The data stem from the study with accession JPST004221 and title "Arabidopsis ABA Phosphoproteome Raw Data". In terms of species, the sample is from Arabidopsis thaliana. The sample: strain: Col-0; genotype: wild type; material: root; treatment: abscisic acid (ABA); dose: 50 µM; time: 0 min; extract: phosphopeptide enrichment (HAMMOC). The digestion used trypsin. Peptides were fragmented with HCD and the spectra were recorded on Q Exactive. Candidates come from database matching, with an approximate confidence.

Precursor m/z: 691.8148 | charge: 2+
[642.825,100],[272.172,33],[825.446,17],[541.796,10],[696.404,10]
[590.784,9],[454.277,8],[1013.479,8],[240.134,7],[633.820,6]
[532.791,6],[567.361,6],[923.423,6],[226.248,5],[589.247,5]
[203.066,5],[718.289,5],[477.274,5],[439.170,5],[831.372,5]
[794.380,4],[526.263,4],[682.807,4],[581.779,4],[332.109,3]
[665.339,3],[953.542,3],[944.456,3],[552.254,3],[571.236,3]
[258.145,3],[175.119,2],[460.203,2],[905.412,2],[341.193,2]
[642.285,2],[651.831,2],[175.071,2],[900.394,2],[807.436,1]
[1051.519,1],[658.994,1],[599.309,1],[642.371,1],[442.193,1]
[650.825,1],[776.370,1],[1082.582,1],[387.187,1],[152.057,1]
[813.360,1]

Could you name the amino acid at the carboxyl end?
Arginine (R)

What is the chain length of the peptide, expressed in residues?
11 residues long.

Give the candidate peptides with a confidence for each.
SDEKEEILS[Phospho]PR
Match confidence: high, 99%
Also possible: none

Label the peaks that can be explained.
a2 at 175.071; y1 at 175.119; b2 at 203.066; int EK-H2O at 240.134; int EK at 258.145; y2 at 272.172; b3 at 332.109; y3-H3PO4 at 341.193; int EKE at 387.187; y3 at 439.170; b4-H2O at 442.193; y4-H3PO4 at 454.277; b4 at 460.203; y8-H3PO4²⁺ at 477.274; y8²⁺ at 526.263; y9-H3PO4²⁺ at 541.796; y4 at 552.254; y5-H3PO4 at 567.361; b5-H2O at 571.236; y9-H2O²⁺ at 581.779; b5 at 589.247; y9²⁺ at 590.784; y10-H3PO4²⁺ at 599.309; precursor-H3PO4²⁺ at 642.825; y5 at 665.339; precursor-H2O²⁺ at 682.807; y6-H3PO4 at 696.404; b6 at 718.289; y6-H2O at 776.370; y6 at 794.380; b7-H2O at 813.360; y7-H3PO4 at 825.446; b7 at 831.372; y7-H2O at 905.412; y7 at 923.423; b8 at 944.456; y8-H3PO4 at 953.542; b9-H3PO4 at 1013.479; y8 at 1051.519; y9-H3PO4 at 1082.582

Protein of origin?
(thale cress) hypothetical protein (AT9943_LOCUS8460, A0A7G2EEB1), residues 447 to 457 (not unique: other genes encoding it, 2).

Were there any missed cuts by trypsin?
Yes: after K4 (1 in all).

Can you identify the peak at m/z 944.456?
The ion at m/z 944.456 is b8, corresponding to the first 8 residues (SDEKEEIL), charge 1+.

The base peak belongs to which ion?
m/z 642.825 = precursor-H3PO4²⁺; the whole peptide after loss of phosphoric acid.